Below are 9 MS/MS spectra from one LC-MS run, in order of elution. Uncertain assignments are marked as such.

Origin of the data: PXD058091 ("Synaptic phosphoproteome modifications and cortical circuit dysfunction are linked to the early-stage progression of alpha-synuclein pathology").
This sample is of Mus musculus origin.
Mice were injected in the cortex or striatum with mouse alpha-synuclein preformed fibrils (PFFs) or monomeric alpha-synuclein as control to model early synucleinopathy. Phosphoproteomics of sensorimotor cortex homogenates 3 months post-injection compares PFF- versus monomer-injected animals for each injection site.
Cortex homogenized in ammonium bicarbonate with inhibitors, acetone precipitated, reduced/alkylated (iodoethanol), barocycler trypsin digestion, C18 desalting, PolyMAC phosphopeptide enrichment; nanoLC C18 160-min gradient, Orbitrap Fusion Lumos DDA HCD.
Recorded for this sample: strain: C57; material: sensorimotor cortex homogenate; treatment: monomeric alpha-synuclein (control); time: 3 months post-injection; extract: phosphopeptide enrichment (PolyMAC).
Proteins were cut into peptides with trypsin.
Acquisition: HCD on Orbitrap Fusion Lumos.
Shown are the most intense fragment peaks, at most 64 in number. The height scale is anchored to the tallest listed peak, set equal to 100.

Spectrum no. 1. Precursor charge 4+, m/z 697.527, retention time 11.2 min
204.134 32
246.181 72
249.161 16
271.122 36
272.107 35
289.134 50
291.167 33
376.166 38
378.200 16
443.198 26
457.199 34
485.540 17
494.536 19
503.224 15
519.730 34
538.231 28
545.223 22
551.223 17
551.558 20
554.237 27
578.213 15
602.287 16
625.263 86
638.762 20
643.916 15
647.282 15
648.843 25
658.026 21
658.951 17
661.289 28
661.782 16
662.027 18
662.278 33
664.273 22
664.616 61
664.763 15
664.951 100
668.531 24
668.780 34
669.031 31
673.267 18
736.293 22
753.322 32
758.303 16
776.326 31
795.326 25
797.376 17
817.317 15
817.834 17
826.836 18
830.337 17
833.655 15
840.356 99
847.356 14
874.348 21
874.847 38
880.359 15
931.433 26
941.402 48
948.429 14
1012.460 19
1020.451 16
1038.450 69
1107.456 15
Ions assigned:
m/z 204.134: y2
m/z 271.122: b2-H2O
m/z 272.107: b2-NH3
m/z 289.134: b2
m/z 291.167: y3
m/z 376.166: b3
m/z 378.200: y4
m/z 457.199: b8^2
m/z 494.536: b13^3
m/z 519.730: y10^2
m/z 538.231: y5
m/z 554.237: y11-H2O^2
m/z 625.263: y6
m/z 736.293: y7-NH3
m/z 753.322: y7
m/z 776.326: b7
m/z 833.655: y23^3
m/z 840.356: y8
m/z 941.402: y9
m/z 1012.460: b9
m/z 1020.451: y10-H2O
m/z 1038.450: y10
Leading candidate: C[+57.0215]KSPTSDHVN[+0.9840]GHC[+57.0215]T[+79.9663]SPTSQSC[+57.0215]SSGK
Confidence in the match: weak, 45%
Also possible: C[+57.0215]KSPTSDHVNGHC[+57.0215]TS[+79.9663]PTSQSC[+57.0215]SSGK selected as M+1 [weak, 40%]

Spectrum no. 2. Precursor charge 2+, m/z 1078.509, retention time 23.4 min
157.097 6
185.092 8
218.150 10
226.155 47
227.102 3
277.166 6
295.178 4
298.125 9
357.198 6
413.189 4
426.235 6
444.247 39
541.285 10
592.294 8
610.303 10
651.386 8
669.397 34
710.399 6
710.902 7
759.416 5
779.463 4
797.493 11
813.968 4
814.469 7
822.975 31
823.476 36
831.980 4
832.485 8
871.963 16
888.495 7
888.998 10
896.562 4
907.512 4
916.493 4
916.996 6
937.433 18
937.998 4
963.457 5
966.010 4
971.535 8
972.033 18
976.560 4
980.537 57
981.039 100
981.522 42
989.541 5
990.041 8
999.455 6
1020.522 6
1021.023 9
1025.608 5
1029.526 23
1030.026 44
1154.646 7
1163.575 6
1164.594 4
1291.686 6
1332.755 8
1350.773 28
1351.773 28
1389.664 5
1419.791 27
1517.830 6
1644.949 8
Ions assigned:
m/z 218.150: y2
m/z 426.235: y4-H2O
m/z 444.247: y4
m/z 651.386: y6-H2O
m/z 669.397: y6
m/z 710.399: y13-H3PO4^2
m/z 710.902: y13-H3PO4^2 iso1
m/z 797.493: y7
m/z 822.975: y15-H3PO4^2
m/z 823.476: y15-H3PO4^2 iso1
m/z 871.963: y15^2
m/z 896.562: y8
m/z 1025.608: y9
m/z 1154.646: y10
m/z 1332.755: y12-H2O
m/z 1350.773: y12
m/z 1351.773: y12 iso1
m/z 1419.791: y13-H3PO4
m/z 1644.949: y15-H3PO4
Leading candidate: S[+79.9663]PM[+15.9949]PKS[+79.9663]PVEEVKPKPEAK selected as M+2
Confidence in the match: very strong, 99%
Also possible: none close
Modified residues: phosphorylation on S1, oxidation on M3 and phosphorylation on S6 | Elemental formula: C88H150N22O34P2S

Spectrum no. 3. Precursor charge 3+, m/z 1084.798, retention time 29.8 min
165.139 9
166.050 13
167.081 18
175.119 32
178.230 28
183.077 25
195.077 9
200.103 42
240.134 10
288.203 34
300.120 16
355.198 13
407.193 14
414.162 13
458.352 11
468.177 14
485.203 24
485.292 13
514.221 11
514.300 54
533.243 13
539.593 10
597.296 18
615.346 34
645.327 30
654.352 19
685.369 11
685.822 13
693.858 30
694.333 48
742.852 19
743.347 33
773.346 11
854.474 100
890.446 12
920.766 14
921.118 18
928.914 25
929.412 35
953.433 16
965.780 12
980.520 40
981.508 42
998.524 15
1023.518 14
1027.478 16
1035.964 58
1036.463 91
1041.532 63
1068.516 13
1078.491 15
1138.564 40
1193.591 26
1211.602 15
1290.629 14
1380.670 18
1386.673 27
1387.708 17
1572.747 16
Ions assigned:
m/z 175.119: y1
m/z 183.077: b2-NH3
m/z 200.103: b2
m/z 240.134: PAA internal
m/z 288.203: y2
m/z 300.120: PSD internal
m/z 355.198: PEK internal
m/z 407.193: PPPD internal
m/z 414.162: PSDN internal
m/z 514.300: y4
m/z 615.346: y5
m/z 645.327: y13-H3PO4^2
m/z 654.352: PEKGNK internal
m/z 693.858: y14-H3PO4^2
m/z 854.474: y8
m/z 980.520: y10-H3PO4
m/z 1078.491: y10
Leading candidate: AQPSDNAPEKGNKS[+79.9663]PS[+79.9663]PPPDGS[+79.9663]PAATPEIR
Confidence in the match: weak, 60%
Also possible: AQPS[+79.9663]DNAPEKGNKS[+79.9663]PSPPPDGS[+79.9663]PAATPEIR [very weak, 10%]; AQPS[+79.9663]DNAPEKGNKSPS[+79.9663]PPPDGS[+79.9663]PAATPEIR [very weak, 10%]

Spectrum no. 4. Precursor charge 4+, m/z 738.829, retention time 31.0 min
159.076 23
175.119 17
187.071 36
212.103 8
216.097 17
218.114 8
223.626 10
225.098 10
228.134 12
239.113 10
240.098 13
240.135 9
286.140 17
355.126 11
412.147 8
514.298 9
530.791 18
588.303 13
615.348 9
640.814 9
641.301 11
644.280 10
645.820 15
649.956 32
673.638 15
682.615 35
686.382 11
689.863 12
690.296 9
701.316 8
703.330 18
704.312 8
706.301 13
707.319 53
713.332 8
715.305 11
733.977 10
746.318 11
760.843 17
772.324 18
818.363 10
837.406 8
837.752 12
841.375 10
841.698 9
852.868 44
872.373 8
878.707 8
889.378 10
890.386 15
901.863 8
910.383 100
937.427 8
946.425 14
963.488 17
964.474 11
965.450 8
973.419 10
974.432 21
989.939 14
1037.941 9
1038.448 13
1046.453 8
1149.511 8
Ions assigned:
m/z 159.076: a2
m/z 187.071: b2
m/z 218.114: y2
m/z 286.140: b3
m/z 715.305: y7
m/z 746.318: y14^2
m/z 772.324: y8
m/z 841.375: b16-H2O^2
m/z 889.378: y17^2
m/z 946.425: y27^3
m/z 965.450: b18^2
m/z 1037.941: y20-NH3^2
m/z 1038.448: y20-NH3^2 iso1
m/z 1046.453: y20^2
Leading candidate: DAVQQDGFNSLNTAHTTENHGTGN[+0.9840]HSAQ
Confidence in the match: moderate, 75%
Also possible: DAVQQDGFNSLNTAHTTENHGTGNHSAQ[+0.9840] [very weak, 5%]

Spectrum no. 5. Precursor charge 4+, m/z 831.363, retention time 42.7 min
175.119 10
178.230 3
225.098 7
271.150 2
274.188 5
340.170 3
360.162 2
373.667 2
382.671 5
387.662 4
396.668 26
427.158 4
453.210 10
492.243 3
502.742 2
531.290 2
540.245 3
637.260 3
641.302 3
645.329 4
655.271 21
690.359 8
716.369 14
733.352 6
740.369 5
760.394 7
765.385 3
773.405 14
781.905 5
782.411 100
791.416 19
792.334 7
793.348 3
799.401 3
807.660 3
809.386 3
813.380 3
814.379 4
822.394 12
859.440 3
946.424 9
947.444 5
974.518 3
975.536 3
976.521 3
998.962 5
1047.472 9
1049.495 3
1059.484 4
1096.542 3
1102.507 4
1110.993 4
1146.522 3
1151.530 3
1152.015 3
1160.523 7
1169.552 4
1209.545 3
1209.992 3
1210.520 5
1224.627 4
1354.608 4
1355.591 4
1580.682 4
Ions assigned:
m/z 175.119: y1
m/z 225.098: b2
m/z 274.188: y2
m/z 387.662: b7-NH3^2
m/z 427.158: b4
m/z 531.290: y4
m/z 540.245: b5
m/z 637.260: b6-NH3
m/z 645.329: y5
m/z 716.369: y6
m/z 813.380: y7-H2O
m/z 814.379: y7-NH3
m/z 822.394: b15-H3PO4^2
m/z 946.424: y8
m/z 1047.472: y9
m/z 1110.993: y20-H3PO4^2
m/z 1160.523: y21-H3PO4^2
m/z 1210.520: y10
m/z 1580.682: y14
Leading candidate: HSSDINHLVTQGRES[+79.9663]PEGSYTDDANQEVR selected as M+1
Confidence in the match: strong, 85%
Also possible: HSSDINHLVT[+79.9663]QGRESPEGSYTDDANQEVR selected as M+1 [very weak, 15%]
Modified residues: phosphorylation on S15 | Elemental formula: C132H206N43O56P

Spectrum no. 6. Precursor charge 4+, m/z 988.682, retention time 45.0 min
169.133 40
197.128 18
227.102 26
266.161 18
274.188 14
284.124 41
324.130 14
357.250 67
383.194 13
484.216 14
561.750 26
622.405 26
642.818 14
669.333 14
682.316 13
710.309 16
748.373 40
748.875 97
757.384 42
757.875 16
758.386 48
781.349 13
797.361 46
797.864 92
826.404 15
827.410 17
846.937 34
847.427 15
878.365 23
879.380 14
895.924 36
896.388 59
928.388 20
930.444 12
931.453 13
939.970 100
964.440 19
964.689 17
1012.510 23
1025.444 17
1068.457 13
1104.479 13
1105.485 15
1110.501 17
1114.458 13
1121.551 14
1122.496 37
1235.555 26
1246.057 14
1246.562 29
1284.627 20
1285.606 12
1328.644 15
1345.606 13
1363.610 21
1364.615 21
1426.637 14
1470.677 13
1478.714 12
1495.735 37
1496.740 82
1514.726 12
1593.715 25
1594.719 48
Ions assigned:
m/z 169.133: a2
m/z 197.128: b2
m/z 561.750: y11^2
m/z 878.365: b16^2
m/z 928.388: y9
m/z 930.444: b10
m/z 931.453: b10 iso1
m/z 1025.444: y10
m/z 1104.479: y11-H2O
m/z 1105.485: y11-H2O iso1
m/z 1122.496: y11
Leading candidate: VPGGGEHPAQPNGWQY[+79.9663]SSPSRPGSTAFPPHDGDSGGQR
Confidence in the match: very weak, 30%
Also possible: VPGGGEHPAQPNGWQYSS[+79.9663]PSRPGSTAFPPHDGDSGGQR [very weak, 15%]; EKEDAHADPEIQPMKEDDGT[+79.9663]FGEYSDAEDHKPLK [very weak, 15%]; VPGGGEHPAQPNGWQYS[+79.9663]SPSRPGSTAFPPHDGDSGGQR [very weak, 5%]

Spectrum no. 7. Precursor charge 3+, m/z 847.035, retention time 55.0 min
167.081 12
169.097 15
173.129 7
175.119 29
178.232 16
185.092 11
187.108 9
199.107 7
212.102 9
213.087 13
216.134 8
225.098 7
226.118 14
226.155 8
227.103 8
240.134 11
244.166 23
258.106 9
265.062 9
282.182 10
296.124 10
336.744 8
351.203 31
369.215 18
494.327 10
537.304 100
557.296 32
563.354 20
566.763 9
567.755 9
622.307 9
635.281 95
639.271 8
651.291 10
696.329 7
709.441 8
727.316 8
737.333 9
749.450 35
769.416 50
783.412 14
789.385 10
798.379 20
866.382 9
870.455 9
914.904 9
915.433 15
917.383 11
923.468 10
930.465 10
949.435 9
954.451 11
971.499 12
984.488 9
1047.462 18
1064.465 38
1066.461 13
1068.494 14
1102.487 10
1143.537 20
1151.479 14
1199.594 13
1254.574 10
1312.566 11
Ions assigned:
m/z 175.119: y1
m/z 622.307: y6
m/z 737.333: y7
m/z 866.382: y8
m/z 915.433: b9-H3PO4
m/z 1047.462: y10-NH3
m/z 1064.465: y10
m/z 1151.479: y11
Leading candidate: S[+79.9663]LSKSDSDLLTC[+57.0215]SPTEDATMGSR selected as M+1
Confidence in the match: very weak, 25%
Also possible: SLSKSDSDLLTC[+57.0215]S[+79.9663]PTEDATMGSR selected as M+1 [very weak, 20%]; SLSKSDSDLLT[+79.9663]C[+57.0215]SPTEDATMGSR selected as M+1 [very weak, 10%]; SLSKS[+79.9663]DSDLLTC[+57.0215]SPTEDATMGSR selected as M+1 [very weak, 5%]

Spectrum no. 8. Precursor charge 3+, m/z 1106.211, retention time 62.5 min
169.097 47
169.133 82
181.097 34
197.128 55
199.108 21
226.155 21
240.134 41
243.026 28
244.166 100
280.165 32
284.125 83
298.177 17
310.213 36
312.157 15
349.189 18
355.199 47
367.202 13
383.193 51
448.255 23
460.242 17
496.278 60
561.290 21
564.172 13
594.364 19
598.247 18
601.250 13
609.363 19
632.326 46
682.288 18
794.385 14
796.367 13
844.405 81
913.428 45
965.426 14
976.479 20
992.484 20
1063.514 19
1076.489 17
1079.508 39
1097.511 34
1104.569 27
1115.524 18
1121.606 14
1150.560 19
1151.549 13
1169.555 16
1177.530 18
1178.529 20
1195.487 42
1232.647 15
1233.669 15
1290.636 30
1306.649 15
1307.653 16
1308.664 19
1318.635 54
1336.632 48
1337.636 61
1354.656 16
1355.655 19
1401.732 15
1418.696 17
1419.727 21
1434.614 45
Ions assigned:
m/z 226.155: y2-H2O
m/z 240.134: PAA internal
m/z 244.166: y2
m/z 280.165: PTV-H2O internal
m/z 284.125: b3
m/z 298.177: PTV internal
m/z 310.213: PVL internal
m/z 312.157: DPV internal
m/z 355.199: y3-H2O
m/z 383.193: b4
m/z 460.242: y4
m/z 496.278: b5
m/z 561.290: y5
m/z 564.172: PSS[+79.9663]PD internal
m/z 598.247: y11^2
m/z 601.250: PDATSE internal
m/z 609.363: b6
m/z 632.326: y6
m/z 844.405: y8
m/z 913.428: y9-H3PO4
m/z 1097.511: y11-H3PO4
m/z 1195.487: y11
m/z 1336.632: y14-H3PO4
m/z 1337.636: y14-H3PO4 iso1
m/z 1434.614: y14
Leading candidate: ADPVLLNNHSNLKPAPTVPAAPSS[+79.9663]PDATSEPK selected as M+1
Confidence in the match: moderate, 80%
Also possible: ADPVLLNNHSNLKPAPTVPAAPS[+79.9663]SPDATSEPK selected as M+1 [very weak, 5%]

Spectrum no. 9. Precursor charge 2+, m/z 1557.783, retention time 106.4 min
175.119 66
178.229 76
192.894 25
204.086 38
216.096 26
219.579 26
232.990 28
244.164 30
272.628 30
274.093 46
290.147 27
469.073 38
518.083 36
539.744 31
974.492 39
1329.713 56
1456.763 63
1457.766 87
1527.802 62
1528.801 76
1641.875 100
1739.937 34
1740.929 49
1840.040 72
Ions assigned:
m/z 175.119: y1
m/z 216.096: b2
m/z 290.147: y2
m/z 974.492: y8
m/z 1329.713: y11
m/z 1457.766: y13
m/z 1528.801: y14
m/z 1641.875: y15
m/z 1740.929: y16
m/z 1840.040: y17
Leading candidate: SQDDEIGDGTTGVVVLAGALLEEAEQ[+0.9840]LLDR
Confidence in the match: moderate, 80%
Also possible: none close